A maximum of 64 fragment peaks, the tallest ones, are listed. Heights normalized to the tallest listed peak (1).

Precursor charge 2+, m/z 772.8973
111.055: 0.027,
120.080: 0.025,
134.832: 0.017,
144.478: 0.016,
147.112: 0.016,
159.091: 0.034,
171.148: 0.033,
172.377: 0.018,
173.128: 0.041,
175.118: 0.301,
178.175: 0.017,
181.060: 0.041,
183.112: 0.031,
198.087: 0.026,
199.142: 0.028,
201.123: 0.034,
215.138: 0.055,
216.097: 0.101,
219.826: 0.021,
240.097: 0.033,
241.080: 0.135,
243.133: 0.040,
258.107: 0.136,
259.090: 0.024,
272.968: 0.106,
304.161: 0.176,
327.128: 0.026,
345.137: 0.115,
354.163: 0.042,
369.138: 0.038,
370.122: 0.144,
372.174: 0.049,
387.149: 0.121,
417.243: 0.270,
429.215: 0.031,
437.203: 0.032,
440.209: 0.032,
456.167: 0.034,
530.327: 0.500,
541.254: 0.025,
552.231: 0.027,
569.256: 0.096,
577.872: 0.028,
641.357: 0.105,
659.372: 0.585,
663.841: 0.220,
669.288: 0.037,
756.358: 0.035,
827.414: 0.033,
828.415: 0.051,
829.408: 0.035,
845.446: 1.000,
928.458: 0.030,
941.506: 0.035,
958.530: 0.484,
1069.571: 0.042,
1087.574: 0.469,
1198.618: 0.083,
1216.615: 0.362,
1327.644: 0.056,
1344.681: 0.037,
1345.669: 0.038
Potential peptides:
1. LSQEELWELLER | 0.99
Mods: none
Elemental formula: C69H109N17O23
Calculated mass: 1543.7882 Da
Mass error: -5.3 ppm
Backbone bonds with an ion: 10 of 11
Protein match: Isopentenyl-diphosphate delta-isomerase 2 (IDI2, Q9BXS1)
Organism: Homo sapiens
Order not fixed by the main ion series: L1-S2
What each peak is:
159.091 → immonium W
173.128 → a2
175.118 → y1
183.112 → b2-18
198.087 → internal-SQ-18
201.123 → b2
215.138 → internal-EL-28
216.097 → internal-SQ
240.097 → internal-QE-18
241.080 → internal-EE-18
243.133 → internal-EL
258.107 → internal-QE
259.090 → internal-EE
304.161 → y2
327.128 → internal-SQE-18
345.137 → internal-SQE
354.163 → internal-EEL-18
369.138 → internal-QEE-18
372.174 → internal-EEL
387.149 → internal-QEE
417.243 → y3
429.215 → internal-ELW
440.209 → b4-18
530.327 → y4
569.256 → b5-18
641.357 → y5-18
659.372 → y5
663.841 → y10-18^2
828.415 → y6-17
845.446 → y6
941.506 → y7-17
958.530 → y7
1069.571 → y8-18
1087.574 → y8
1198.618 → y9-18
1216.615 → y9
1327.644 → y10-17
1344.681 → y10

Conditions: The sample comes from Homo sapiens. The fragmentation method was HCD.